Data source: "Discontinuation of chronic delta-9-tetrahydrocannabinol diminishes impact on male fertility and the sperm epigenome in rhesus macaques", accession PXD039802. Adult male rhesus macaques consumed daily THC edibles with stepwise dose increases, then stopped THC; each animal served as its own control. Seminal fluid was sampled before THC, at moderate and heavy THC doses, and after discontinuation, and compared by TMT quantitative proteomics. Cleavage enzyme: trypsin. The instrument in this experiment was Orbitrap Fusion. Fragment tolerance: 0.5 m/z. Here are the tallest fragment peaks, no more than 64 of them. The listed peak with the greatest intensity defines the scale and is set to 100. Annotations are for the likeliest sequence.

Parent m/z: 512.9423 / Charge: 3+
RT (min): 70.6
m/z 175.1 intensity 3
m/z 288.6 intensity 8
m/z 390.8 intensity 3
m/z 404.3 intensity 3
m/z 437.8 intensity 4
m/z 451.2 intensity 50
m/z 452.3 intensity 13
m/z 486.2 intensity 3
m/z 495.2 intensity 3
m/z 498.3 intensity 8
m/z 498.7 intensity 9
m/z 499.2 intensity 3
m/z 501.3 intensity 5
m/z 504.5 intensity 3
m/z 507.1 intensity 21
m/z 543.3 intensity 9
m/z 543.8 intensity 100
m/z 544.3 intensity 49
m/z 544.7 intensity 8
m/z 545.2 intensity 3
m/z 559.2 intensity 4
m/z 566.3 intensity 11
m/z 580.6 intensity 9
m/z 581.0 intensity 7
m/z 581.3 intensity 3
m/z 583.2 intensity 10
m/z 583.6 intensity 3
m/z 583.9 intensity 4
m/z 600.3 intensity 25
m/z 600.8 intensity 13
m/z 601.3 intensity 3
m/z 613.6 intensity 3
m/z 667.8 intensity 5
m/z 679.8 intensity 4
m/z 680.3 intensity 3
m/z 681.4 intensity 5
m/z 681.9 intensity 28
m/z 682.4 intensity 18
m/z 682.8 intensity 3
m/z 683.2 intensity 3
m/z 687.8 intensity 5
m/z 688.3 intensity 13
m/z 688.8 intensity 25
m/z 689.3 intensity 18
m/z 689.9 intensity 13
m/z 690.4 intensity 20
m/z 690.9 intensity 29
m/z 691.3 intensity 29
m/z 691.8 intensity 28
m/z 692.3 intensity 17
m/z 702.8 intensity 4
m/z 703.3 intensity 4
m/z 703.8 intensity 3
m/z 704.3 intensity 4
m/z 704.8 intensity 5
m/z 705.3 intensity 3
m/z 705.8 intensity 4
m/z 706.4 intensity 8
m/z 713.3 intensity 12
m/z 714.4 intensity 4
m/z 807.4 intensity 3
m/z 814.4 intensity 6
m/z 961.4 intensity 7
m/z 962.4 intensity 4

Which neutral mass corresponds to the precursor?
Neutral mass: 1535.805 Da; formula: (m/z − 1.00728) × 3.

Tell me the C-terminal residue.
Arginine, i.e. R.

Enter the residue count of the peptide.
Its length is 9 residues.

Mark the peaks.
y1 +R: 175.1
y3 +LY: 451.2
y4 +D: 566.3
y5 +F: 713.3
y6 +T: 814.4
y7 +F: 961.4
b5²⁺: 486.2
b6²⁺ +D: 543.8
b7²⁺ +L: 600.3
b8²⁺ +Y: 681.9
b3-NH3: 706.4
parent-H2O³⁺: 507.1
y3 M+1: 452.3
y5 M+1: 714.4
y7 M+1: 962.4

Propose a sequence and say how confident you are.
[+304.2071]-RDFTFDLYR - 99%

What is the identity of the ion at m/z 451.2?
The signal at m/z 451.2 is annotated y3: the last 3 residues (LYR), charge 1+.